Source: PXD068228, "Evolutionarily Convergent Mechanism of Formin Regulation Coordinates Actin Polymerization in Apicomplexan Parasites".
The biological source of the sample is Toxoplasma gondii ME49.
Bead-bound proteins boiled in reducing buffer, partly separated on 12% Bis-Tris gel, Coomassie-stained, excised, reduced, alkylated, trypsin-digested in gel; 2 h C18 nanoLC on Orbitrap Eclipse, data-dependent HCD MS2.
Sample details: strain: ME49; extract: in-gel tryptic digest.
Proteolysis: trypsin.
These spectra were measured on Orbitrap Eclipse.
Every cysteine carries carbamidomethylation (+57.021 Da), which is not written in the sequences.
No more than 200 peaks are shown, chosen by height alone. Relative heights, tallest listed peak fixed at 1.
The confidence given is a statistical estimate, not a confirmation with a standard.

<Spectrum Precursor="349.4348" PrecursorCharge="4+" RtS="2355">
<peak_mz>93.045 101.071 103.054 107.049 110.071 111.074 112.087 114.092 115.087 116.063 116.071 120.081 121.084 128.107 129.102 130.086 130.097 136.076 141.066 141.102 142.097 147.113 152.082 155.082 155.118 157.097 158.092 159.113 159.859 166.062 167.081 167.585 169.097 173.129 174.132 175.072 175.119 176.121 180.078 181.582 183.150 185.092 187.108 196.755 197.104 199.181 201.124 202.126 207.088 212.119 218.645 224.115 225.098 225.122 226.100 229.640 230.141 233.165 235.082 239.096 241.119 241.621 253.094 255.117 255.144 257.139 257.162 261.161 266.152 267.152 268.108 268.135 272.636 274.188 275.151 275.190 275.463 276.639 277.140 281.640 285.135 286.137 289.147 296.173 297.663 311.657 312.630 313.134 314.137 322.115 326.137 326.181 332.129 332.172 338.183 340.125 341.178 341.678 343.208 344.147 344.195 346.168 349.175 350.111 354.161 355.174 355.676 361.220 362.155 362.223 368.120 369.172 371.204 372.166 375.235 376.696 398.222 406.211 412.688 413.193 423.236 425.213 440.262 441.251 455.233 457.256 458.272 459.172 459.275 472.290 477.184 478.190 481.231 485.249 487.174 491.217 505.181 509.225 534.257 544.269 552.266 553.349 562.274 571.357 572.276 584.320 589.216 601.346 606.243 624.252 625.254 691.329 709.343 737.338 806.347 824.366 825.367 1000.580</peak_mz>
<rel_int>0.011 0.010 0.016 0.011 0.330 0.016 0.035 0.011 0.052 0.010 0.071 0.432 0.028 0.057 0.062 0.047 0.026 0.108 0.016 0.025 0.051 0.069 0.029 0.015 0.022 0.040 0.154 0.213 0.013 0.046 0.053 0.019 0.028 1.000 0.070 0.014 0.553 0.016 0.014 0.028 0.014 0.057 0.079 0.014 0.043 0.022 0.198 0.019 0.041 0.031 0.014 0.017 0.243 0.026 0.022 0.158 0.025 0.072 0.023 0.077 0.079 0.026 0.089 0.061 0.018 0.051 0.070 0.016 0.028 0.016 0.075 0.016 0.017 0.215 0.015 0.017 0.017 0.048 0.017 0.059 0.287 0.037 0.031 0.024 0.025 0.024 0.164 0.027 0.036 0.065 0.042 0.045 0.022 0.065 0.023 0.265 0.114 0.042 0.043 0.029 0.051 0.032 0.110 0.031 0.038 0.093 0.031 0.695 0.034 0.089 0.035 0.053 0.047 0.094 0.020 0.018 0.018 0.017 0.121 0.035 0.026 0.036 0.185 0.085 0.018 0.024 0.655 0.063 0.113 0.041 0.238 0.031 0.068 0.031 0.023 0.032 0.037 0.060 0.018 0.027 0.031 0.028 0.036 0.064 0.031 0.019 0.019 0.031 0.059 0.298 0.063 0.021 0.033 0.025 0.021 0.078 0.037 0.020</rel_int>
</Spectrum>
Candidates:
  SLFHSHDIPSVR (0.99)
Mods: none; Formula: C62H95N19O18; Calculated mass: 1393.7102 Da; Precursor mass error: -0.1 ppm; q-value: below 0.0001; Species: Toxoplasma gondii; Precursor neutral mass: 1393.710 Da; Order not shown by the fragments: S1-L2, F3-H4
Explained peaks:
110.071 H immonium
111.074 H immonium iso1
112.087 R-17 immonium
120.081 F immonium
121.084 F immonium iso1
157.097 internal-PS-28
158.092 y1-17
159.113 internal-SV-28
167.081 internal-PS-18
169.097 internal-SV-18
173.129 a2
174.132 a2 iso1
175.119 y1
176.121 y1 iso1
185.092 internal-PS
187.108 internal-SV
197.104 internal-HS-28
201.124 b2
202.126 b2 iso1
207.088 internal-HS-18
225.098 internal-HS
226.100 internal-HS iso1
229.640 y4(2+)
230.141 y4(2+) iso1
233.165 internal-LF-28
253.094 internal-HD
257.139 internal-FH-28
257.162 y2-17
261.161 internal-LF
274.188 y2
275.151 y7(3+)
275.190 y2 iso1
275.463 b7(3+)
285.135 internal-FH
286.137 internal-FH iso1
322.115 internal-SHD-18
340.125 internal-SHD
343.208 y3-18
344.147 internal-HSH-18
344.195 y3-17
346.168 b6-18(2+)
355.174 b6(2+)
355.676 b6(2+) iso1
361.220 y3
362.155 internal-HSH
362.223 y3 iso1
372.166 internal-FHS
398.222 internal-LFH
412.688 b7(2+)
413.193 b7(2+) iso1
440.262 y4-18
441.251 y4-17
457.256 a4
458.272 y4
459.275 y4 iso1
477.184 internal-HSHD
478.190 internal-HSHD iso1
485.249 b4
509.225 internal-FHSH
552.266 b10-18(2+)
553.349 y5-18
571.357 y5
691.329 b6-18
709.343 b6
824.366 b7
825.367 b7 iso1